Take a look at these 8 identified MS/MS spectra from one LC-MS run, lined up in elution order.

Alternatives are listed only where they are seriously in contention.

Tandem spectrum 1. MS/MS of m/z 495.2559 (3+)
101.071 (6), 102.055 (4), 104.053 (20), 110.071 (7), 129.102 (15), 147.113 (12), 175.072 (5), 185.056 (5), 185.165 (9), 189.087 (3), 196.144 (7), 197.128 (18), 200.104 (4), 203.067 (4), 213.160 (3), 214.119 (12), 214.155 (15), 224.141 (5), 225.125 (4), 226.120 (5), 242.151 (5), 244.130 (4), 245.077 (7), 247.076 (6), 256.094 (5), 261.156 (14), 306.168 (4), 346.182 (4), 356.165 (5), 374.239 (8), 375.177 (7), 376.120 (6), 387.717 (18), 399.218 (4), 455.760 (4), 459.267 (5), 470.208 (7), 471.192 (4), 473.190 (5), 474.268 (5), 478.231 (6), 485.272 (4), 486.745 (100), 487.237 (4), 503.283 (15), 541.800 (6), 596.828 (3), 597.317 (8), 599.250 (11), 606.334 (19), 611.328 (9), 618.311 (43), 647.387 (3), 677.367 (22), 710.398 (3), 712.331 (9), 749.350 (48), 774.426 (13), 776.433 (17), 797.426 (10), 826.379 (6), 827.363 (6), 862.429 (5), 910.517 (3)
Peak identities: 474.27 -> y4+ | 611.33 -> y5+ +H | 306.17 -> y5++ | 710.40 -> y6+ +V | 797.43 -> y7+ +S | 399.22 -> y7++ | 910.52 -> y8+ +L | 455.76 -> y8++ | 541.80 -> y10++ +AT | 203.07 -> b2+ +DS | 596.83 -> y11-H2O++ | 597.32 -> y11-NH3++ | 185.06 -> b2-H2O+ | 256.09 -> b3-H2O+ | 175.07 -> a2+ | 101.07 -> immonium Q | 110.07 -> immonium H
Proposed peptides:
  DSAQATLSVHDALR: 90%
Backbone bonds with an ion: 7 of 13; From protein: Glyceraldehyde-3-phosphate dehydrogenase (NADP(+)) (Celly_2751, F0RAZ1); Residues: 477-490; Taxon: Cellulophaga lytica; Precursor neutral mass: 1482.746 Da
Likely interfering peptide: QLMDELNK (2+, m/z 495.75): 147.11 -> y1+ | 242.15 -> b2+ | 261.16 -> y2+ | 374.24 -> y3+ | 503.28 -> y4+ | 618.31 -> y5+ | 749.35 -> y6+

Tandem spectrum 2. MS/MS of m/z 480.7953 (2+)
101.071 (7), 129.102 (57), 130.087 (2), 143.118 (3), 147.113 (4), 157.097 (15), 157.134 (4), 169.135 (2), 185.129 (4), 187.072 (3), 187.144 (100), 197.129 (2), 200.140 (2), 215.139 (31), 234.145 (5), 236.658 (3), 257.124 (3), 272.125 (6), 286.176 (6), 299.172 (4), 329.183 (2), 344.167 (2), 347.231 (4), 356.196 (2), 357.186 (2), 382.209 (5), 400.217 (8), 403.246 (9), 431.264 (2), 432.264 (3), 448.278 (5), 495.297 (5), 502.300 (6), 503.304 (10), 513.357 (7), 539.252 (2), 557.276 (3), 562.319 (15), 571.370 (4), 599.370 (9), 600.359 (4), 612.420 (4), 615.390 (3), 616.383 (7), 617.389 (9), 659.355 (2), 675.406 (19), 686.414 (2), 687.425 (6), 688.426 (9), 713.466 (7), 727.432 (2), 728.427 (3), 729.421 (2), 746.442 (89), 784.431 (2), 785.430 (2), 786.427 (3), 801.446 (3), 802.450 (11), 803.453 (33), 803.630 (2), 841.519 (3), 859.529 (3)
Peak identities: 147.11 -> y1+ +K | 234.15 -> y2+ +S | 347.23 -> y3+ +L | 448.28 -> y4+ +T | 562.32 -> y5+ +N | 675.41 -> y6+ +I | 746.44 -> y7+ +A | 859.53 -> y8+ +L | 215.14 -> b2+ +TL | 286.18 -> b3+ +A | 727.43 -> b7+ | 129.10 -> y1-H2O+ | 130.09 -> y1-NH3+ | 728.43 -> y7-H2O+ | 729.42 -> y7-NH3+ | 841.52 -> y8-H2O+ | 197.13 -> b2-H2O+ | 495.30 -> b5-H2O+ | 187.14 -> a2+ | 157.13 -> LA-CO internal | 185.13 -> LA internal | 299.17 -> AIN internal | 329.18 -> INT internal | 400.22 -> AINT internal
Proposed peptides:
  TLAINTLSK: 90%
Backbone bonds with an ion: 8 of 8; From protein: ATPase associated with various cellular activities AAA_3 (Celly_1139, F0RFL9); Residues: 65-73; Taxon: Cellulophaga lytica; Precursor neutral mass: 959.576 Da
Likely interfering peptide: GVDALANAVK (2+, m/z 479.27): 157.10 -> b2+ | 272.13 -> b3+ | 431.26 -> y4+ | 502.30 -> y5+ | 801.45 -> y8+

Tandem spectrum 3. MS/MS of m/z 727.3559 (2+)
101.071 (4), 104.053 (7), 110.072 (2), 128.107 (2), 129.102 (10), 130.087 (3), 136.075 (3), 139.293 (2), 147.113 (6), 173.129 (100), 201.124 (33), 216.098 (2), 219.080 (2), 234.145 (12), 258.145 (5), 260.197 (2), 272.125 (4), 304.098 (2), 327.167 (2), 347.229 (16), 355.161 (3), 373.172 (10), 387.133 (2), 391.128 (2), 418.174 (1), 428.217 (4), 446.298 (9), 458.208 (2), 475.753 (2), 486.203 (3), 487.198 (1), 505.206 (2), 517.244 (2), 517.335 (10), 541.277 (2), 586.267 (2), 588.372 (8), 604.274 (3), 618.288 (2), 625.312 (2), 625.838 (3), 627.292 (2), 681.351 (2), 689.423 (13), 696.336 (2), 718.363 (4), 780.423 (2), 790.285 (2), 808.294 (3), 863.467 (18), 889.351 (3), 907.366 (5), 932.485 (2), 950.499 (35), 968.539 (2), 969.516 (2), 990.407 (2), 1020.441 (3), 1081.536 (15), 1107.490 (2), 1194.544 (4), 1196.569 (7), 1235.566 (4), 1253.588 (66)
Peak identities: 147.11 -> y1+ +K | 234.15 -> y2+ +S | 347.23 -> y3+ +L | 446.30 -> y4+ +V | 517.34 -> y5+ +A | 588.37 -> y6+ +A | 689.42 -> y7+ +T | 863.47 -> y8+ +C[+71.0371] | 950.50 -> y9+ +S | 475.75 -> y9++ | 1081.54 -> y10+ +M | 541.28 -> y10++ | 1196.57 -> y11+ +D | 1253.59 -> y12+ +G | 627.29 -> y12++ | 201.12 -> b2+ +TV | 258.15 -> b3+ +G | 373.17 -> b4+ +D | 1107.49 -> b11+ | 129.10 -> y1-H2O+ | 130.09 -> y1-NH3+ | 932.49 -> y9-H2O+ | 618.29 -> y12-H2O++ | 355.16 -> b4-H2O+ | 486.20 -> b5-H2O+ | 990.41 -> b10-H2O+ | 173.13 -> a2+ | 219.08 -> MS internal | 272.13 -> VGD internal | 304.10 -> GDM internal | 391.13 -> GDMS internal | 418.17 -> C[+71.0371]TAA internal | 104.05 -> immonium M
Proposed peptides:
  TVGDMSC[+71.0371]TAAVLSK: 90%
From protein: Sulfate adenylyltransferase subunit 2 (Celly_1970, F0RD91); Residues: 261-274; Taxon: Cellulophaga lytica; Precursor neutral mass: 1452.697 Da

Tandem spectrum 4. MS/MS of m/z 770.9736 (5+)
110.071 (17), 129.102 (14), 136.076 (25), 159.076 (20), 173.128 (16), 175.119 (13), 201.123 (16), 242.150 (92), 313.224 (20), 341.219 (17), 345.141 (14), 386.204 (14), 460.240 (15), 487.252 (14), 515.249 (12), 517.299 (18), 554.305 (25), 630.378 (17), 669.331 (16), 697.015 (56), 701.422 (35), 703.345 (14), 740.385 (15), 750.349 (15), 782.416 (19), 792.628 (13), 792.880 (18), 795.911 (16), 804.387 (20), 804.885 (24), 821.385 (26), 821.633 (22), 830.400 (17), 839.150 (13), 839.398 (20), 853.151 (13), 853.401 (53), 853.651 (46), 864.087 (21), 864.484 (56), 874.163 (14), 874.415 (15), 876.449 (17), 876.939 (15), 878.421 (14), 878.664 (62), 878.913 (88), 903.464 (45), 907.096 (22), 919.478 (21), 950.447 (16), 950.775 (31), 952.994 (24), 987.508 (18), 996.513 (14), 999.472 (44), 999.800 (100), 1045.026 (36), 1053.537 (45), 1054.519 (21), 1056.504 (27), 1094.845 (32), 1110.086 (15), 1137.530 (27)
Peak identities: 175.12 -> y1+ +R | 554.31 -> y4+ +HLE | 669.33 -> y5+ +D | 782.42 -> y6+ +L | 919.48 -> y7+ +H | 460.24 -> y7++ | 703.35 -> y12++ | 804.39 -> y14++ +SD | 1045.03 -> y19++ | 697.02 -> y19+++ | 950.45 -> y25+++ | 999.47 -> y26+++ +F | 242.15 -> b3+ +AGI | 341.22 -> b4+ +V | 313.22 -> a4+ | 345.14 -> TGAD internal | 110.07 -> immonium H | 804.89 -> y14++ isotope | 950.78 -> y25+++ isotope | 999.80 -> y26+++ isotope
Proposed peptides:
  AGIVTGADGIFMETHFDPANAKSDGANMLHLDHLER: 90%
Backbone bonds with an ion: 12 of 35; From protein: 3-deoxy-8-phosphooctulonate synthase (Celly_2269, F0RG98); Residues: 222-257; Taxon: Cellulophaga lytica; Precursor neutral mass: 3849.832 Da

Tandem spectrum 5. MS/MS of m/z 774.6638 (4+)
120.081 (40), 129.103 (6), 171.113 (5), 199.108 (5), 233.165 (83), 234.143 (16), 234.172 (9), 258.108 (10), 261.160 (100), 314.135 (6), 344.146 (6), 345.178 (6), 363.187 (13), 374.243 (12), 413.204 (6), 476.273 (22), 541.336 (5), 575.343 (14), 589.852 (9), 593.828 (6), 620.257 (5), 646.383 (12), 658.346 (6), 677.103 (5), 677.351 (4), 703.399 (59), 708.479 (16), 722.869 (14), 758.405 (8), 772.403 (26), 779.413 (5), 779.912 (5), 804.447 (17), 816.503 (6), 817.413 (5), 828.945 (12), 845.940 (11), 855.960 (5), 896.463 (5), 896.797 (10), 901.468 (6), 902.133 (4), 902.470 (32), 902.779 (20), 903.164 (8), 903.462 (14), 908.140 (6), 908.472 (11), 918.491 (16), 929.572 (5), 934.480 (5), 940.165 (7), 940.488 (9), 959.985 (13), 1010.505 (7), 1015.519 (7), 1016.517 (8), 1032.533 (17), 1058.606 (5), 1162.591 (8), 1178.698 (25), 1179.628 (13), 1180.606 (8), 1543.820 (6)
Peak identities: 234.14 -> y2+ +SK | 363.19 -> y3+ +E | 476.27 -> y4+ +I | 575.34 -> y5+ +V | 646.38 -> y6+ +A | 703.40 -> y7+ +G | 804.45 -> y8+ +T | 918.49 -> y9+ +N | 1032.53 -> y10+ +N | 908.14 -> y24+++ | 261.16 -> b2+ +FI | 374.24 -> b3+ +I | 817.41 -> b21+++ | 129.10 -> y1-H2O+ | 345.18 -> y3-H2O+ | 901.47 -> y9-NH3+ | 1015.52 -> y10-NH3+ | 1162.59 -> y11-NH3+ | 233.17 -> a2+ | 171.11 -> AV internal | 199.11 -> PT internal | 314.14 -> PTD internal | 344.15 -> DVE internal | 413.20 -> PTDV internal | 120.08 -> immonium F | 908.47 -> y24+++ isotope | 1016.52 -> y10-NH3+ isotope
Proposed peptides:
  FIIPTDVEKFKQIEEVFNNTGAVIESK: 90%
Backbone bonds with an ion: 11 of 26; From protein: DUF493 domain-containing protein (Celly_3176, F0REH8); Residues: 31-57; Taxon: Cellulophaga lytica; Precursor neutral mass: 3094.626 Da

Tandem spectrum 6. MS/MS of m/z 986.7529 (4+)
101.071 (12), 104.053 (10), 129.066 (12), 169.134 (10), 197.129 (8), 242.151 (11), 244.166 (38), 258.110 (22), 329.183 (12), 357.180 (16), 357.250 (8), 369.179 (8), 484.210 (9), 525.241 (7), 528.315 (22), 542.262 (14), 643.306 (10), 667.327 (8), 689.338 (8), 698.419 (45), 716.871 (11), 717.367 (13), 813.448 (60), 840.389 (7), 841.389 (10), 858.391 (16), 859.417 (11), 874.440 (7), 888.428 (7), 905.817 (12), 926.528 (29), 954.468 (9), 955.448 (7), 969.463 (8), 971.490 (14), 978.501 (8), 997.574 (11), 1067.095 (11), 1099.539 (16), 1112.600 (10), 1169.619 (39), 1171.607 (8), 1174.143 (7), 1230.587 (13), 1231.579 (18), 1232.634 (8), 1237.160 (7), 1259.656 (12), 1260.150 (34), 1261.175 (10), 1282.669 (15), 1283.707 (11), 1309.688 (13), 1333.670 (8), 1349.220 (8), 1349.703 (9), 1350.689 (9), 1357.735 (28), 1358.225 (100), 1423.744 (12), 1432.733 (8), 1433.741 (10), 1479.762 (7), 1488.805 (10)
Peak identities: 244.17 -> y2+ +PK | 357.25 -> y3+ +L | 528.32 -> y5+ +GN | 698.42 -> y7+ +GL | 813.45 -> y8+ +D | 926.53 -> y9+ +I | 997.57 -> y10+ +A | 1112.60 -> y11+ +D | 1169.62 -> y12+ +G | 1259.66 -> y24++ | 1357.74 -> y26++ +PV | 129.07 -> b2+ +GA | 258.11 -> b3+ +E | 357.18 -> b4+ +V | 542.26 -> b6+ +NA | 643.31 -> b7+ +T | 858.39 -> b10+ +GSA | 971.49 -> b11+ +I | 1099.54 -> b12+ +Q | 1230.59 -> b13+ +M | 1349.22 -> y26-NH3++ | 525.24 -> b6-NH3+ | 840.39 -> b10-H2O+ | 954.47 -> b11-NH3+ | 101.07 -> a2+ | 329.18 -> a4+ | 169.13 -> PV-CO internal | 197.13 -> PV internal | 242.15 -> IQ internal | 369.18 -> PVGD internal | 104.05 -> immonium M | 1260.15 -> y24++ isotope
Proposed peptides:
  GAEVNATGSAIQMPVGDDVYGRLFNVIGDAIDGLGNLPK: 99%
Backbone bonds with an ion: 19 of 38; From protein: ATP synthase subunit beta (atpD, F0RER9); Residues: 70-108; Taxon: Cellulophaga lytica; Precursor neutral mass: 3942.982 Da

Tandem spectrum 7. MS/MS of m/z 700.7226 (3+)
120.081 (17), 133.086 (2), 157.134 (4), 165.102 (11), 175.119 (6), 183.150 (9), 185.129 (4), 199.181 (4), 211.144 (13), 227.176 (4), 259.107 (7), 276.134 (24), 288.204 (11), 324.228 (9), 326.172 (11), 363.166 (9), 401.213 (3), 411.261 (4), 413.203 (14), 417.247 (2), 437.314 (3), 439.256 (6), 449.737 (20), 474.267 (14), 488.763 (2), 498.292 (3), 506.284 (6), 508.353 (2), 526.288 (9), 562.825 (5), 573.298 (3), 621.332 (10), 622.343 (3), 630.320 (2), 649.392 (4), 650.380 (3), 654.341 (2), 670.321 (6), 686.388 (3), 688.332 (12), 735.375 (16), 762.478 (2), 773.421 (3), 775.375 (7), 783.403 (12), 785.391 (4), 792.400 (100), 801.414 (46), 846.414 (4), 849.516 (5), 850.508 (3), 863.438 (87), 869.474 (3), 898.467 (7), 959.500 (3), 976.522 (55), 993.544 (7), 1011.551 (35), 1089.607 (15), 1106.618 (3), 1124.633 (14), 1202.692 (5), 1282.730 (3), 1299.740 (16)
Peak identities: 175.12 -> y1+ +R | 288.20 -> y2+ +L | 417.25 -> y3+ +E | 474.27 -> y4+ +G | 621.33 -> y5+ +F | 735.38 -> y6+ +N | 792.40 -> y7+ +G | 863.44 -> y8+ +A | 976.52 -> y9+ +L | 488.76 -> y9++ | 1089.61 -> y10+ +I | 1202.69 -> y11+ +L | 1299.74 -> y12+ +P | 650.38 -> y12++ | 276.13 -> b2+ +FQ | 363.17 -> b3+ +S | 573.30 -> b5+ +PL | 688.33 -> b6+ +D | 801.41 -> b7+ +I | 898.47 -> b8+ +P | 1011.55 -> b9+ +L | 1124.63 -> b10+ +I | 775.38 -> y7-NH3+ | 846.41 -> y8-NH3+ | 959.50 -> y9-NH3+ | 259.11 -> b2-NH3+ | 670.32 -> b6-H2O+ | 783.40 -> b7-H2O+ | 993.54 -> b9-H2O+ | 1106.62 -> b10-H2O+ | 773.42 -> a7+ | 157.13 -> LA-CO internal | 183.15 -> PL-CO internal | 185.13 -> LA internal | 199.18 -> LI-CO internal | 211.14 -> PL internal | 227.18 -> LI internal | 324.23 -> IPL internal | 326.17 -> PLD internal | 413.20 -> SPLD internal | 437.31 -> IPLI internal | 439.26 -> PLDI internal | 508.35 -> PLILA internal | 649.39 -> PLDIPL internal | 120.08 -> immonium F
Proposed peptides:
  FQSPLDIPLILAGNFGELR: 99%
Backbone bonds with an ion: 16 of 18; From protein: Peptidase M23 (Celly_0022, F0RFB5); Residues: 27-45; Taxon: Cellulophaga lytica; Precursor neutral mass: 2099.146 Da

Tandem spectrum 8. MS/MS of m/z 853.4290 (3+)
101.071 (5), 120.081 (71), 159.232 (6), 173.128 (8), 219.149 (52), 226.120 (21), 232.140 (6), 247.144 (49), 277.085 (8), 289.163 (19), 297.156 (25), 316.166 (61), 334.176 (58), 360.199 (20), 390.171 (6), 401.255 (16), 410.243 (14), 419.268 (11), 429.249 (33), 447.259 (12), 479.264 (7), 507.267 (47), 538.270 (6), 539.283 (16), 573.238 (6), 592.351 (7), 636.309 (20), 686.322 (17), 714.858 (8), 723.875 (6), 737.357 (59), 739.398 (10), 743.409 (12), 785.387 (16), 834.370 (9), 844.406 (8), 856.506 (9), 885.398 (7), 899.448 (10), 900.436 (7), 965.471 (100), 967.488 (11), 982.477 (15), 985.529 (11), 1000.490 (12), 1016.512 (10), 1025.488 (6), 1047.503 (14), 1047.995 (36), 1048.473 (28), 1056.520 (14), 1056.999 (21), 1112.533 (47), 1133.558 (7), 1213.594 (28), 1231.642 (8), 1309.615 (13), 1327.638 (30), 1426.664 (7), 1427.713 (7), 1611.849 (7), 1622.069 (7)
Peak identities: 232.14 -> y2+ +GR | 289.16 -> y3+ +G | 360.20 -> y4+ +A | 507.27 -> y5+ +F | 636.31 -> y6+ +E | 737.36 -> y7+ +T | 965.47 -> y9+ +LD | 1112.53 -> y10+ +F | 1213.59 -> y11+ +T | 1327.64 -> y12+ +N | 1056.52 -> y19++ | 247.14 -> b2+ +FV | 334.18 -> b3+ +S | 447.26 -> b4+ +L | 743.41 -> b7+ +PQA | 985.53 -> b9+ +LE | 1231.64 -> b11+ +M(+15.99)V | 834.37 -> y8-H2O+ | 1309.62 -> y12-H2O+ | 1047.50 -> y19-H2O++ | 1048.00 -> y19-NH3++ | 316.17 -> b3-H2O+ | 429.25 -> b4-H2O+ | 219.15 -> a2+ | 419.27 -> a4+ | 226.12 -> PQ internal | 277.09 -> EM(+15.99) internal | 297.16 -> PQA internal | 390.17 -> LEM(+15.99) internal | 410.24 -> LPQA internal | 539.28 -> PQALE internal | 686.32 -> PQALEM(+15.99) internal | 101.07 -> immonium Q | 120.08 -> immonium F
Proposed peptides:
  FVSLPQALEM(+15.99)VNTFLDTEFAGGR: 99%
Backbone bonds with an ion: 15 of 22; From protein: Sugar-phosphate isomerase, RpiB/LacA/LacB family (Celly_1312, F0RH99); Residues: 110-132; Taxon: Cellulophaga lytica; Precursor neutral mass: 2557.265 Da

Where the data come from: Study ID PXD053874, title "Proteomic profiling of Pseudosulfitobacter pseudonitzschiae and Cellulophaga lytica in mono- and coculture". Organisms in this study: Cellulophaga lytica and Pseudosulfitobacter pseudonitzschiae. The sample: material: cells from agar colonies; medium: RMAR agar (1.2% agar). Digested with trypsin. Spectra were recorded on Orbitrap Exploris 480 using HCD fragmentation.